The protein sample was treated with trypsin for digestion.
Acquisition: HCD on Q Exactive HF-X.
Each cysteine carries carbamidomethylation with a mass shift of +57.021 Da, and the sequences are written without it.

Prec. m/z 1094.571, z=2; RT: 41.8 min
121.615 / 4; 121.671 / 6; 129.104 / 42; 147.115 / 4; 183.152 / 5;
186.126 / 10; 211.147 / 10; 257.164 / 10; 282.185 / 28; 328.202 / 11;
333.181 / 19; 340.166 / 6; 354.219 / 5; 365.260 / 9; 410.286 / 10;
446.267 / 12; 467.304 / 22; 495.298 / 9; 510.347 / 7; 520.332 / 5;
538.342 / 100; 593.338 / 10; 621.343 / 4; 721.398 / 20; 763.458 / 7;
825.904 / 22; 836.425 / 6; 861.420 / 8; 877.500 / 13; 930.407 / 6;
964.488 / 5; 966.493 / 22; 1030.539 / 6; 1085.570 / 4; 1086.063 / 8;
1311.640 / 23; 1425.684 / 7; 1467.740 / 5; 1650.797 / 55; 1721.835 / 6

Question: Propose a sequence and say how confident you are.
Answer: AGKPLAPGANPSYQDGAFLGEK
Chance of being right: 0.99
Close rivals: n/a

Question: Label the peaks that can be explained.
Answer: 538.342 is b_6+, 1650.797 is y_16+, 129.104 is y_1-H2O+, 282.185 is int(PLA), 1311.640 is y_12+, 467.304 is b_5+, 966.493 is y_19++, 825.904 is y_16++, 721.398 is y_7+, 333.181 is y_3+, 877.500 is b_10+, 446.267 is y_4+, 593.338 is y_5+, 257.164 is b_3+, 211.147 is int(PL), 186.126 is int(GK), 861.420 is y_17++, 1086.063 is precursor-NH3++, 1425.684 is y_13+, 763.458 is b_9+, 510.347 is a_6+, 1721.835 is y_17+, 1030.539 is y_20++, 340.166 is int(PGAN), 836.425 is y_8+, 1467.740 is b_15+, 520.332 is b_6-H2O+, 964.488 is y_9+, 354.219 is b_4+, 183.152 is int(PL-CO), 147.115 is y_1+, 1085.570 is precursor-H2O++

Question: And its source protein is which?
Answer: Formate acetyltransferase (pflB, A0AAW8RFT6, Carnobacterium divergens), residues 614 to 635 (shared; other genes: 1).

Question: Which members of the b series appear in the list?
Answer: b3, b4, b5, b6, b9, b10 and b15.

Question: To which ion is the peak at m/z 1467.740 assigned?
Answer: Ion b_15+ is the peak at m/z 1467.740: the first 15 residues (AGKPLAPGANPSYQD), charge 1+.

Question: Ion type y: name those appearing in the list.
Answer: y1, y3, y4, y5, y7, y8, y9, y12, y13, y16, y17, y19 and y20.